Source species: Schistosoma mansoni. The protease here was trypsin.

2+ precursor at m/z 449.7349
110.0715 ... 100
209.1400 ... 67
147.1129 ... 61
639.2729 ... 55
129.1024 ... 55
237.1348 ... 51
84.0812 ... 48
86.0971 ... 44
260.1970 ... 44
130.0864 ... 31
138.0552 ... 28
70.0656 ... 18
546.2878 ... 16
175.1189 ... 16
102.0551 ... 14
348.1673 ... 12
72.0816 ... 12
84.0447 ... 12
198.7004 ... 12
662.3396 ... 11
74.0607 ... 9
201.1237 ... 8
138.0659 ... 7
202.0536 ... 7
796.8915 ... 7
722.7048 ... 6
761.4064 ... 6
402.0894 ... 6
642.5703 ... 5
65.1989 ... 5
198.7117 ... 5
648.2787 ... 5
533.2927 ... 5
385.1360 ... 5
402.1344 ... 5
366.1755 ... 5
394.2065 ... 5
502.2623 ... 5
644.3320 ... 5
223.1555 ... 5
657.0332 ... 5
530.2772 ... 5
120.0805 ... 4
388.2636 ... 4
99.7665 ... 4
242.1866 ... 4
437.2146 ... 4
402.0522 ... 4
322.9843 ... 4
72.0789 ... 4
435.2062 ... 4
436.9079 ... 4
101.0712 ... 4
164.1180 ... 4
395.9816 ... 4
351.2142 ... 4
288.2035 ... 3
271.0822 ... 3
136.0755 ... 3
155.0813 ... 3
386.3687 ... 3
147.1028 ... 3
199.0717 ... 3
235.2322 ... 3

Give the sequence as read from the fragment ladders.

The precursor m/z of 449.7349 at charge 2+ translates to a neutral mass of 897.455 Da.

y ladder, starting at 19.018 for water plus a proton, read from the C-terminus:
y1 147.1129: +128.0951 = K
y2 260.1970: +113.0841 = L/I
y? 533.2927: +273.0957 = a mass that would fit C(+57.02) + L/I, or S + W
y? 662.3396: +129.0469 = E
y? 761.4064: +99.0668 = V
Gap between the last y ion and the whole peptide (MH+): 137.06 = H

For the b series, read from the N-terminus and start from a proton (1.007):
b2 237.1348: +236.1275 = a mass that would fit H + V
b3 366.1755: +129.0407 = E
b4 437.2146: +71.0391 = A
b6 639.2729: +202.0583 = a mass that would fit A + M, or D + S
Last b -> MH+ - H2O (whole peptide): 241.18 = a mass that would fit K + L/I

Sequence with mass gaps: HVEA{202.0583}LK. L = Leu or Ile.

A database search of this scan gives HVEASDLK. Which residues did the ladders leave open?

SD accounts for the 202.0583 gap (calc. 202.059).
Peptide mass: 897.456 Da (calculated).

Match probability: 0.99
Marked peaks:
* 72.0816 = immonium V
* 84.0447 = immonium E-H2O
* 84.0812 = immonium K-NH3
* 86.0971 = immonium L/I
* 102.0551 = immonium E
* 110.0715 = immonium H
* 129.1024 = y1-H2O
* 130.0864 = y1-NH3
* 147.1129 = y1
* 209.1400 = a2
* 237.1348 = b2
* 242.1866 = y2-H2O
* 260.1970 = y2
* 348.1673 = b3-H2O
* 366.1755 = b3
* 437.2146 = b4
* 533.2927 = y5
* 639.2729 = b6
* 662.3396 = y6
* 761.4064 = y7